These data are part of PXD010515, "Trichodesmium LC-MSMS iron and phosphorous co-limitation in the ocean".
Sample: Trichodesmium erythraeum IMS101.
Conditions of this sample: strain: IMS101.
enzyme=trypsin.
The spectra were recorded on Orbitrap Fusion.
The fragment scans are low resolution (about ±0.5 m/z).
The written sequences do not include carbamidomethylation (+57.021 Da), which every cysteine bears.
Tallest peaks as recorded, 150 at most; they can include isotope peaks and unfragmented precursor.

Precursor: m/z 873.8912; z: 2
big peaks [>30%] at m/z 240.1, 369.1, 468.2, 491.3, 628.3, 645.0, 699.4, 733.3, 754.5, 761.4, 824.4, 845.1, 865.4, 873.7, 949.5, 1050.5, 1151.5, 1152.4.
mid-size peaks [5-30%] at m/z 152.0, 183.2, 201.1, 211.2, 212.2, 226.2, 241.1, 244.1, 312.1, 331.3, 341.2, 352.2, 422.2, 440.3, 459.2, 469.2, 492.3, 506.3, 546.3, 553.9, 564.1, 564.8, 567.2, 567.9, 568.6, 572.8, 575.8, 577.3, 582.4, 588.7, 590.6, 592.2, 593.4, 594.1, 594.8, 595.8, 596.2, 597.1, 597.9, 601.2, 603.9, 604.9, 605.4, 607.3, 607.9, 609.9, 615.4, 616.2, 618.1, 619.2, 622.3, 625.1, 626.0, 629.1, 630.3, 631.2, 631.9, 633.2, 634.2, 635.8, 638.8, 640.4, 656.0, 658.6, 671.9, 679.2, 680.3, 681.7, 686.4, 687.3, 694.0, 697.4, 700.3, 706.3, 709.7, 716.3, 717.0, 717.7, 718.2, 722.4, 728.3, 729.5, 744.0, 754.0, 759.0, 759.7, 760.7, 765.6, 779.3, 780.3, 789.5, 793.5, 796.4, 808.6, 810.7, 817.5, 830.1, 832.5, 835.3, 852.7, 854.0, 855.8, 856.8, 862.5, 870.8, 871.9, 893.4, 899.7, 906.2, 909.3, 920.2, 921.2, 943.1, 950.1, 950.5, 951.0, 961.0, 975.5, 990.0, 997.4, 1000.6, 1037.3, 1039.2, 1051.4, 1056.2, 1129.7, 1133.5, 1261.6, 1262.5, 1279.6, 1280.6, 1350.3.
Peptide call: [Gln->pyro-Glu]-QQEVQTTSYAHCSPK
Est. probability: 99%
Chemical formula: C73H111N21O27S | Cleavages seen: 11 of 14 | Organism: Trichodesmium erythraeum | Neutral mass: 1745.768 Da | Order not fixed by the main ion series: Q1-Q2, S13-K15
Marked peaks:
ion	m/z
y3	331.3
y4	491.3
y5	628.3
y6	699.4
y7	862.5
y8	949.5
y9	1050.5
y10	1151.5
y11	1279.6
y13^2+	754.5
b2	240.1
b3	369.1
b4	468.2
b6	697.4
y2-H2O	226.2
y10-H2O	1133.5
y11-H2O	1261.6
b3-NH3	352.2
a3	341.2
a4	440.3
b4 isotope	469.2
y5 isotope	629.1
y6 isotope	700.3
y9 isotope	1051.4
y10 isotope	1152.4